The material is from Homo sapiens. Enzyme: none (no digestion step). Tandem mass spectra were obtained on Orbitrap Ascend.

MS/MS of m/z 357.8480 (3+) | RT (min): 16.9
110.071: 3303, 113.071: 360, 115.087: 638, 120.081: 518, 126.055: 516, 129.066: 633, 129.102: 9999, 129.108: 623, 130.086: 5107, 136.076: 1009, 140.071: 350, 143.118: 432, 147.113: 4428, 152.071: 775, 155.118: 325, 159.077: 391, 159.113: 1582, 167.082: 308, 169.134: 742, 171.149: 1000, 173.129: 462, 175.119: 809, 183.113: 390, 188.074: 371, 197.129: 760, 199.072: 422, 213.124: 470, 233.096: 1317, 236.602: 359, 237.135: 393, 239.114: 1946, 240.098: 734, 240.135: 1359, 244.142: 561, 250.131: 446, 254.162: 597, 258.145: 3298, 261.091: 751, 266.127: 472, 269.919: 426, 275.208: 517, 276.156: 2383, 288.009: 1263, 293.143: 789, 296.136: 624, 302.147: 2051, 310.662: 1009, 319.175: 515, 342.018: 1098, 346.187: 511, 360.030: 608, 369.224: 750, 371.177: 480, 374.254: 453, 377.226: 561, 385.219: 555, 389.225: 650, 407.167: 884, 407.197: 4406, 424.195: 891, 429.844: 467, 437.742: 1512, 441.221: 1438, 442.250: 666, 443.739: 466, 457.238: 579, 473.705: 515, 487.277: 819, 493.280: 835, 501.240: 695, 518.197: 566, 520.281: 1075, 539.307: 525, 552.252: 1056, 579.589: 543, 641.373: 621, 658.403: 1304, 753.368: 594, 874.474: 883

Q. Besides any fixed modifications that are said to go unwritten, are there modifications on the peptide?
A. The answer is no.

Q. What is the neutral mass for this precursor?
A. Using (m/z − 1.00728) × 3, the mass is 1070.522 Da.

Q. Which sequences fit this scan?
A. GTHQQLMEK
P(correct): 0.99
Also possible: none close

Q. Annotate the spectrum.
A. 110.071 (Imm-H), 129.102 (y1-H2O), 130.086 (y1-NH3), 147.113 (y1), 159.077 (b2), 258.145 (y2-H2O), 276.156 (y2), 296.136 (b3), 407.167 (b4-NH3), 407.197 (y3), 424.195 (b4), 520.281 (y4), 552.252 (b5)